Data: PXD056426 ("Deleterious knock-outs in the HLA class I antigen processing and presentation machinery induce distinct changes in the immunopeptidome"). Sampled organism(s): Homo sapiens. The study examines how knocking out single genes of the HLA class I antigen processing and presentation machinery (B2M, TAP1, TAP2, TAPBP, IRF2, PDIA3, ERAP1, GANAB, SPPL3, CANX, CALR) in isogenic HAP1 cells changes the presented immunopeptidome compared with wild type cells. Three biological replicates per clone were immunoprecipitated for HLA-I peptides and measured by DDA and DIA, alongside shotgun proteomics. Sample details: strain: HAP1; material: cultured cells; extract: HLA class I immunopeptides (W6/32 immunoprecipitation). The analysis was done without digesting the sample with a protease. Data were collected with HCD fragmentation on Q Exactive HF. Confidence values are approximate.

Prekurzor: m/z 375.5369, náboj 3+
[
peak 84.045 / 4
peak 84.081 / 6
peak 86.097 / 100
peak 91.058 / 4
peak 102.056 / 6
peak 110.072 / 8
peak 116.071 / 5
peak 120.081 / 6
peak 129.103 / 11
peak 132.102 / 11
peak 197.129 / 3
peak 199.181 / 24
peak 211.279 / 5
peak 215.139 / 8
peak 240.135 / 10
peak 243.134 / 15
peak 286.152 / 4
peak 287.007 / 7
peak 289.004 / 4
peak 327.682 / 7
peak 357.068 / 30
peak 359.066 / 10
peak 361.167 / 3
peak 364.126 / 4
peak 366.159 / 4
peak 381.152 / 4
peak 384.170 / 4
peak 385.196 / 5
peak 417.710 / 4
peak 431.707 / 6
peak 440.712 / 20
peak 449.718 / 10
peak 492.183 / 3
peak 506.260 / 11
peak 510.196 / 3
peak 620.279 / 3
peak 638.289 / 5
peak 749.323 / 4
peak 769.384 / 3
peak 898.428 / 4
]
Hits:
- LIEDHQKEL	99%
Precursor mass error: +1.4 ppm
Intensity explained: 62%
Backbone bonds with an ion: 5 of 8
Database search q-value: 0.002
Protein match: Pericentrin (PCNT, O95613)
Protein positions: 723-731
Organism: Homo sapiens
Neutral mass: 1123.589 Da
Order taken from the database: H5-E8
Peak identities: 132.102 (y1 +L), 327.682 (y5++), 769.384 (y6 +D), 385.196 (y6++), 898.428 (y7 +E), 449.718 (y7++), 506.260 (y8++ +I), 243.134 (y2-H2O), 440.712 (y7-H2O++), 199.181 (a2), 381.152 (int(DHQ)), 510.196 (int(EDHQ)), 84.045 (imm(E-H2O)), 84.081 (imm(K-NH3)), 86.097 (imm(L/I)), 102.056 (imm(E)), 110.072 (imm(H))